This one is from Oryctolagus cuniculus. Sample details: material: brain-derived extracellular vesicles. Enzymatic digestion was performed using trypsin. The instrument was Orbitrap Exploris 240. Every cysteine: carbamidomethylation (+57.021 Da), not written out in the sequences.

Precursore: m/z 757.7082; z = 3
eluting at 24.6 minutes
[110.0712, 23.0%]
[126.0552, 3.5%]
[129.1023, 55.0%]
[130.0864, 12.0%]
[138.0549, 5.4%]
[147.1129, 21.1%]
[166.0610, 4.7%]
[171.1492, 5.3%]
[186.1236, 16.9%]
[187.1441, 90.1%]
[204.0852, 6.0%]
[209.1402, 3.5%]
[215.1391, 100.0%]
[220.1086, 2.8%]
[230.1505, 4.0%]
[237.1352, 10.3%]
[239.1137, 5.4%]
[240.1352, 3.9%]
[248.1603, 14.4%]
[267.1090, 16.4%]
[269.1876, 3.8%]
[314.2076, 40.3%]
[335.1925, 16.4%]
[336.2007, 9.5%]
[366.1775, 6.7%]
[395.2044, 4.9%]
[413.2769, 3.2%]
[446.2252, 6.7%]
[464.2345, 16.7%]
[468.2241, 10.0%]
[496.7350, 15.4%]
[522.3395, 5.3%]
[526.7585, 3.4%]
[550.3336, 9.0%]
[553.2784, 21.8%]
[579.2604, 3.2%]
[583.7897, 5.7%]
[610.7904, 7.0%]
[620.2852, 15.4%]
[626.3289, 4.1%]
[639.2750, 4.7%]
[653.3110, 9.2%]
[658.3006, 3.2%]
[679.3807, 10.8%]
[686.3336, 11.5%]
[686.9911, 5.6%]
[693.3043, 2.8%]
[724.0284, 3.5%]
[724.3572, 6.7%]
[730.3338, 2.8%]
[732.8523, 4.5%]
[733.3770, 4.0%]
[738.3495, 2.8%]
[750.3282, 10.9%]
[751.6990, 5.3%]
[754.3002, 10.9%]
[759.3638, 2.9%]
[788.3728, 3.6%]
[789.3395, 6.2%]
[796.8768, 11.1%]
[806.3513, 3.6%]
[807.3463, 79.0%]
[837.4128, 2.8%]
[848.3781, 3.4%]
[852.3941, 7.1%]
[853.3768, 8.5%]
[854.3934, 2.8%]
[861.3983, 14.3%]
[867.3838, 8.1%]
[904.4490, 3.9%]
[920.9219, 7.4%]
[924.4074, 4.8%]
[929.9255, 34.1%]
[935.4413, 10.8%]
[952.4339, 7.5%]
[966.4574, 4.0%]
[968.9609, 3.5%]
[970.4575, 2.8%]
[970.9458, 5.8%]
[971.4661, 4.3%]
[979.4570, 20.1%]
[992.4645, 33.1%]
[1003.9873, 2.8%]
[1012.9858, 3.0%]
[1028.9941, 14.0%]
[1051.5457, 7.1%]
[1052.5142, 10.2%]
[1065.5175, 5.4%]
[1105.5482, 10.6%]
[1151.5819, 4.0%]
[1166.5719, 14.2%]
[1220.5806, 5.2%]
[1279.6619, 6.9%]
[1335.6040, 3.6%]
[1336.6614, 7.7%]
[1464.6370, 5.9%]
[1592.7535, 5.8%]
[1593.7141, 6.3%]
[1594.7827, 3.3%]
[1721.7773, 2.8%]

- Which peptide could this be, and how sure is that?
  TLVVHEKEDDLGKGGNDESTK
Probability correct: 0.99

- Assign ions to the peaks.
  [(147.1129, "y_1"), (248.1603, "y_2"), (335.1925, "y_3"), (464.2345, "y_4"), (579.2604, "y_5"), (693.3043, "y_6"), (750.3282, "y_7"), (807.3463, "y_8"), (935.4413, "y_9"), (468.2241, "y_9++"), (992.4645, "y_10"), (496.7350, "y_10++"), (1105.5482, "y_11"), (553.2784, "y_11++"), (1220.5806, "y_12"), (610.7904, "y_12++"), (1335.6040, "y_13"), (1464.6370, "y_14"), (1592.7535, "y_15"), (796.8768, "y_15++"), (1721.7773, "y_16"), (861.3983, "y_16++"), (929.9255, "y_17++"), (979.4570, "y_18++"), (653.3110, "y_18+++"), (1028.9941, "y_19++"), (686.3336, "y_19+++"), (724.0284, "y_20+++"), (215.1391, "b_2"), (314.2076, "b_3"), (413.2769, "b_4"), (550.3336, "b_5"), (679.3807, "b_6"), (1051.5457, "b_9"), (1166.5719, "b_10"), (583.7897, "b_10++"), (1279.6619, "b_11"), (1336.6614, "b_12"), (904.4490, "b_17++"), (968.9609, "b_18++"), (129.1023, "y_1-H2O"), (130.0864, "y_1-NH3"), (230.1505, "y_2-H2O"), (446.2252, "y_4-H2O"), (789.3395, "y_8-H2O"), (788.3728, "y_15-NH3++"), (852.3941, "y_16-H2O++"), (920.9219, "y_17-H2O++"), (970.4575, "y_18-H2O++"), (970.9458, "y_18-NH3++"), (187.1441, "a_2"), (522.3395, "a_5"), (751.6990, "prec-H2O+++"), (186.1236, "int(GK)"), (209.1402, "int(VH-CO)"), (237.1352, "int(VH)"), (239.1137, "int(HE-CO)"), (267.1090, "int(HE)"), (336.2007, "int(VVH)"), (366.1775, "int(VHE)"), (395.2044, "int(HEK)"), (110.0712, "imm(H)"), (724.3572, "y_20+++ isotope")]